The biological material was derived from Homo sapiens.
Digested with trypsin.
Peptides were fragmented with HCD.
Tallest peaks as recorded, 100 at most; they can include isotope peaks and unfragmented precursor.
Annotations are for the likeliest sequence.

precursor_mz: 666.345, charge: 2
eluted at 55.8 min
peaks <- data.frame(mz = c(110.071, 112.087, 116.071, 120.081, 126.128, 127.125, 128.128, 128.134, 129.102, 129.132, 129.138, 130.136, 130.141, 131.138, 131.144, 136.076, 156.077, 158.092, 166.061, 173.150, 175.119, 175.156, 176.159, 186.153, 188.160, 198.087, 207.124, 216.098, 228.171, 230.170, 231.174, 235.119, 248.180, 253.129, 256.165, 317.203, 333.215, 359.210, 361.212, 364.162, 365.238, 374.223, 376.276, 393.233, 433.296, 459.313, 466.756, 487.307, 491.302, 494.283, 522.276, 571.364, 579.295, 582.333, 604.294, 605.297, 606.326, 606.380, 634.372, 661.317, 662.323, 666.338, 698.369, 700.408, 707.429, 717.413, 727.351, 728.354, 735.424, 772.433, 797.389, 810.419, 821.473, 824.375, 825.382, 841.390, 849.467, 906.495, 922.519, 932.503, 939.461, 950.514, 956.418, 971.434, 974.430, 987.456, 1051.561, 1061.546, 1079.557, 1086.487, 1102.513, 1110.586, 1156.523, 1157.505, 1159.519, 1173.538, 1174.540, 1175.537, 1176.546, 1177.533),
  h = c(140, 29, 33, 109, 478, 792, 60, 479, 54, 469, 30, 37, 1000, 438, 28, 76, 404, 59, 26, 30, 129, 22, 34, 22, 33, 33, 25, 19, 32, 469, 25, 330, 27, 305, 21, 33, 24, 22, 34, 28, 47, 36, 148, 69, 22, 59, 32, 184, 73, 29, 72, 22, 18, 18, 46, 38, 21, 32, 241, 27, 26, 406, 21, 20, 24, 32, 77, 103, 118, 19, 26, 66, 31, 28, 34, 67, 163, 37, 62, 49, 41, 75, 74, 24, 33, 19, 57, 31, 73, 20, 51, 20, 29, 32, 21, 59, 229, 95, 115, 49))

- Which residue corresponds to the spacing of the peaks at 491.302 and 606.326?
  Gap of 115.024 observed, consistent with residue mass 115.027 for aspartate (D).

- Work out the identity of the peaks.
    130.141 tag reporter
  127.125 tag reporter
  128.134 tag reporter
  126.128 tag reporter
  129.132 tag reporter
  230.170 cleaved tag
  131.138 tag reporter
  376.276 y1
  120.081 F immonium
  136.076 Y immonium
  956.418 b6
  491.302 y2
  522.276 b2
  393.233 b1
  841.390 b5
  810.419 y5
  128.128 tag reporter
  365.238 a1
  939.461 y6
  130.136 tag reporter
  129.138 tag reporter
  494.283 a2
  131.144 tag reporter
  231.174 cleaved tag isotope
  606.326 y3
  579.295 b3

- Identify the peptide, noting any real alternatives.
  [+229.1629]-YEGFDDK[+229.1629]
Posterior probability: 0.99

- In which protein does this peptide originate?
  Autophagy-related protein 2 homolog B (ATG2B, Q96BY7), residues 1099 to 1105.

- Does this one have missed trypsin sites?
  Count: 0.

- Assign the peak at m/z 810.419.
  The peak at m/z 810.419 belongs to y5, i.e. the last 5 residues (GFDDK), charge 1+.

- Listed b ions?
  b1, b2, b3, b5 and b6.